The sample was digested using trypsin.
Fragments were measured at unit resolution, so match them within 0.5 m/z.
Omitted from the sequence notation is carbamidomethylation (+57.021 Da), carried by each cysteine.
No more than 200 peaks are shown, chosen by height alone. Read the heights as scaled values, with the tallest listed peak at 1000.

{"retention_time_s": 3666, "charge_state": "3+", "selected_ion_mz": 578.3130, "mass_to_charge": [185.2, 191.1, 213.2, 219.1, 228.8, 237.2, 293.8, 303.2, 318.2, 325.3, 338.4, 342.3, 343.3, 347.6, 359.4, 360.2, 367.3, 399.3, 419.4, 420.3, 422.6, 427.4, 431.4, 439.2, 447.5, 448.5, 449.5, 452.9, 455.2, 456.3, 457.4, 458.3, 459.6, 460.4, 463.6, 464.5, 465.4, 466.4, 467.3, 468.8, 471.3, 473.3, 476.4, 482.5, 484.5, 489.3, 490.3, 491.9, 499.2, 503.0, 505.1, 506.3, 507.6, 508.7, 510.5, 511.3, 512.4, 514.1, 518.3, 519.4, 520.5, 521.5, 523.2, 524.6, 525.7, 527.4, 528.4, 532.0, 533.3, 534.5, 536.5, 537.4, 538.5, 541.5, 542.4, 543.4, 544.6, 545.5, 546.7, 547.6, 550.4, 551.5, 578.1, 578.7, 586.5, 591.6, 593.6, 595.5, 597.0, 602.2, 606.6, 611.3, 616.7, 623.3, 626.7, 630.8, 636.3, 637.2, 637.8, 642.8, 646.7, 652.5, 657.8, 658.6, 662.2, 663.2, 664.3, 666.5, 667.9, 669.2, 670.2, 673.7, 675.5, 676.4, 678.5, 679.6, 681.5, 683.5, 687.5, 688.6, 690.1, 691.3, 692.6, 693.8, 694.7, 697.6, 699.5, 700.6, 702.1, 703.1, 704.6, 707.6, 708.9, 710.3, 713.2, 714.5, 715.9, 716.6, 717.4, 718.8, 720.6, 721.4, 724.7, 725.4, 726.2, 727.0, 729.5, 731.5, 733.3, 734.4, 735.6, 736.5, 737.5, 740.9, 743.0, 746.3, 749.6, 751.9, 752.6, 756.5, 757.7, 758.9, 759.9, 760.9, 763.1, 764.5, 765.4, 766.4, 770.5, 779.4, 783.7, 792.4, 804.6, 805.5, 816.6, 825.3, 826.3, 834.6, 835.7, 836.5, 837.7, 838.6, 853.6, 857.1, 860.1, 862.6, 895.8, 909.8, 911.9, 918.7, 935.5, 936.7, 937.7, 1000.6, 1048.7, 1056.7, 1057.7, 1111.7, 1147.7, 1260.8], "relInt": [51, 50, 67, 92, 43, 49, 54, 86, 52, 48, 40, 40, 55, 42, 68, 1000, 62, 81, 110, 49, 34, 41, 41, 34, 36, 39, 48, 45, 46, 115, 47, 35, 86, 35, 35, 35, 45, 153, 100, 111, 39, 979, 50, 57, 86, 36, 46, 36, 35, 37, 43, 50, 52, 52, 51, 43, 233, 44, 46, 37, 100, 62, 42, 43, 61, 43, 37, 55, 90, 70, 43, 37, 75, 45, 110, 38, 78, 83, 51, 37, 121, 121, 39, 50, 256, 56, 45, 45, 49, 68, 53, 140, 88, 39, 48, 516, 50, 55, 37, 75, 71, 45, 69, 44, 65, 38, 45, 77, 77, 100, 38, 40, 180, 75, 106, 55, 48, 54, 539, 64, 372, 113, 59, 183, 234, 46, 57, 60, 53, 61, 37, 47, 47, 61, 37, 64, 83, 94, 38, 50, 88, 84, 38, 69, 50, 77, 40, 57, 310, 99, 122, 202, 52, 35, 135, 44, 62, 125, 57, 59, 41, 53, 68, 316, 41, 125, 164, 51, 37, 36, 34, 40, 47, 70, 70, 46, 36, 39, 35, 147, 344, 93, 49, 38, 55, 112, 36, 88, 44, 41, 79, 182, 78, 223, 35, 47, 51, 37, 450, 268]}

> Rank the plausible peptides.
1. LVADIGGGSTEFIIGQR, probability 0.99

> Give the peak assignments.
303.2 is y2; 360.2 is y3; 473.3 is y4; 586.5 is y5; 862.6 is y7; 611.3 is y12^2; 760.9 is y15^2; 399.3 is b4; 512.4 is b5; 683.5 is b8; 770.5 is b9; 1000.6 is b11; 1147.7 is b12; 1260.8 is b13; 630.8 is b13^2; 687.5 is b14^2; 715.9 is b15^2; 456.3 is y4-NH3; 545.5 is y10-H2O^2; 678.5 is b14-H2O^2; 457.4 is y4-NH3 13C

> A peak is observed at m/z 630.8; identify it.
Assignment for m/z 630.8: b13^2, i.e. the first 13 residues (LVADIGGGSTEFI), charge 2+.